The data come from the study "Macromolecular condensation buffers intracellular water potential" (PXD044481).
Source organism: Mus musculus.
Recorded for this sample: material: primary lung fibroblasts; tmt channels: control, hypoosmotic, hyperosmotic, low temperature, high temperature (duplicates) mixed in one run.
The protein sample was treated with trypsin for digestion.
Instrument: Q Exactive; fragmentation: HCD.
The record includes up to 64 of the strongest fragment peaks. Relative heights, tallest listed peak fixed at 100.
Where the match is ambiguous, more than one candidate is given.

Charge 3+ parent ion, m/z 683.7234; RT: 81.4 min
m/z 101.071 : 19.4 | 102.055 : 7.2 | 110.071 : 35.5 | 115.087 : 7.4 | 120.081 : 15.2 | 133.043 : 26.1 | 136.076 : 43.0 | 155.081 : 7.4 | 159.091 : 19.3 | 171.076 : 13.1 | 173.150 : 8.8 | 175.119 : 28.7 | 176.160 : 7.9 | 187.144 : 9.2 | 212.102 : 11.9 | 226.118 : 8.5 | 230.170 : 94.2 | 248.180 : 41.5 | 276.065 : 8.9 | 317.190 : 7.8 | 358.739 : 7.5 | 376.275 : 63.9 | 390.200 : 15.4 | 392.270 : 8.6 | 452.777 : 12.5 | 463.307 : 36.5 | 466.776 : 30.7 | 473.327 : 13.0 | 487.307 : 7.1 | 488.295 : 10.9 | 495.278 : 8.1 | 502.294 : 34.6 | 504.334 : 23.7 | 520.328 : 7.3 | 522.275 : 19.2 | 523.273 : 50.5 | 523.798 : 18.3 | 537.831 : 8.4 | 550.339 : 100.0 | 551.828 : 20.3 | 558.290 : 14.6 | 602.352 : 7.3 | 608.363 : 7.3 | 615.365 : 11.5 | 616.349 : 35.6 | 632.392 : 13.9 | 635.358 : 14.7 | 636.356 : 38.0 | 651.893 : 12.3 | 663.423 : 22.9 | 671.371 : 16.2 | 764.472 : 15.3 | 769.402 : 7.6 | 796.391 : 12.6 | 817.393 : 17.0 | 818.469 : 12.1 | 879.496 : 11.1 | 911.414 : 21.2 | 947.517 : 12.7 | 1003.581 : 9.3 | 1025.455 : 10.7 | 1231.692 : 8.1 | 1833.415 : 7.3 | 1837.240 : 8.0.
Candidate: [+229.1629]-K[+229.1629]ESEAVEWQQK[+229.1629] - 99%
Modified residues: a TMT 6/10/11-plex tag on the N-terminus, a TMT 6/10/11-plex tag on K1 and a TMT 6/10/11-plex tag on K11
Formula: C83[13C]12H152N19[15N]3O27
Calculated monoisotopic mass: 2048.1511 Da
Error: -1.3 ppm
Share of listed intensity explained: 36%
Bonds covered: 8 of 10
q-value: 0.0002
Precursor neutral mass: 2048.148 Da
Order taken from the database: K1-E2, S3-E4
Interpreted peaks: 376.275: y(1); 504.334: y(2); 632.392: y(3); 818.469: y(4); 947.517: y(5); 523.798: y(6)++; 358.739: b(2)++; 466.776: b(4)++; 1003.581: b(5); 502.294: b(5)++; 551.828: b(6)++; 1231.692: b(7); 616.349: b(7)++; 487.307: y(2)-NH3; 615.365: y(3)-NH3; 101.071: Imm-Q; 102.055: Imm-E; 159.091: Imm-W; 230.170: whole tag